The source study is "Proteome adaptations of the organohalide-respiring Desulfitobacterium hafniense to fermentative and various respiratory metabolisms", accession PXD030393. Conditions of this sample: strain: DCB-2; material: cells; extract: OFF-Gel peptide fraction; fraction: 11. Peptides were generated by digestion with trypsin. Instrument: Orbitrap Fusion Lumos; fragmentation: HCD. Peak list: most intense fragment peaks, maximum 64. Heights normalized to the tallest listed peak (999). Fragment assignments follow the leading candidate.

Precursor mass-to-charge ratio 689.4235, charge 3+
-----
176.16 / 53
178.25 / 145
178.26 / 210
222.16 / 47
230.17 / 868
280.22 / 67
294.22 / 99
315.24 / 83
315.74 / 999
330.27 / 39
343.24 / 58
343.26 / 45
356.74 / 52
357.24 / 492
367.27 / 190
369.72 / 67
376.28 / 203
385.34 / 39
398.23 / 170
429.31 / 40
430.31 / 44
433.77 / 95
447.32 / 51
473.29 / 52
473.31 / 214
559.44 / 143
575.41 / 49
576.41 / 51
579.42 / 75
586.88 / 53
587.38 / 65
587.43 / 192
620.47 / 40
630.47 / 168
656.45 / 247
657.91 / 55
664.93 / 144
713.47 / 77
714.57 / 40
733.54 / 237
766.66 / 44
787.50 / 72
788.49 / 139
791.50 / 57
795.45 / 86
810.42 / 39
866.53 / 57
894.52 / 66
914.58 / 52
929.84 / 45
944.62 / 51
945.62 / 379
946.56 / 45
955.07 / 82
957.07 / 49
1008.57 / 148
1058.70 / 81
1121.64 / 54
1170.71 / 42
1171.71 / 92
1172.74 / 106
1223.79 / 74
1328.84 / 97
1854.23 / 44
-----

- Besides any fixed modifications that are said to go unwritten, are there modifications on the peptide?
  Yes, as follows: a TMT 6/10/11-plex tag on the N-terminus, a TMT 6/10/11-plex tag on K1, trioxidation on C2, a TMT 6/10/11-plex tag on K9 and a TMT 6/10/11-plex tag on K10.

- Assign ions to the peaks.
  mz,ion
376.28,y1 +K(tmt)
733.54,y2 +K(tmt)
367.27,y2++
945.62,y4 +PD
473.31,y4++
1058.70,y5 +L
1172.74,y6 +N
586.88,y6++
1328.84,y8 +GV
664.93,y8++
587.43,b1 +(tmt)-K(tmt)
294.22,b1++
369.72,b2++ +C(triox)
795.45,b3 +G
398.23,b3++
894.52,b4 +V
1008.57,b5 +N
1121.64,b6 +L
559.44,a1
866.53,a4
230.17,tag ion
587.38,y6++ isotope

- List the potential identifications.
  (tmt)-K(tmt)C(triox)GVNLPDK(tmt)K(tmt)
Estimated confidence: fairly confident, 90%

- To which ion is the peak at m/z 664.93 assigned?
  The signal at m/z 664.93 is annotated y8++: the last 8 residues (GVNLPDKK), charge 2+.

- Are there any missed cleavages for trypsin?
  The peptide has 2, after K1 and K9.

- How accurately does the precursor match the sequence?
  Calculation gives m/z 689.4198, hence an error of +5.3 ppm.

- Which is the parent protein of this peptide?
  Large ribosomal subunit protein uL24 (rplX, Q250M1), residues 103 to 112.